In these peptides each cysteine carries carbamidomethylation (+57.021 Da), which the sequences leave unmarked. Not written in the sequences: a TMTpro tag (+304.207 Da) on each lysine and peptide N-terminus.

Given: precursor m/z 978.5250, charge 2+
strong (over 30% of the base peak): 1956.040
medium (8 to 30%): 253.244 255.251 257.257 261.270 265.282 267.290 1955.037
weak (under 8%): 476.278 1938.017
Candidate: GNPANTNCLTASK (prob. 0.60) / anything else (prob. 0.40)
Peak identities:
476.278 b2
1956.040 p

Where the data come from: In terms of species, the sample is from Cricetulus griseus. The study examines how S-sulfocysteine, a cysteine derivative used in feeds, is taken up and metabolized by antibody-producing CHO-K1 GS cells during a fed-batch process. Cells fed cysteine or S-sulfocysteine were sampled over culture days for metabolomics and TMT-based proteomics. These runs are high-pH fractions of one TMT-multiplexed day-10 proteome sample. Recorded for this sample: run type: fraction series; strain: CHO-K1 GS; material: cells; extract: tryptic peptides, high pH reversed-phase fraction; fraction: fraction 3. Digestion protease: trypsin. Note that the instrument was timsTOF Pro.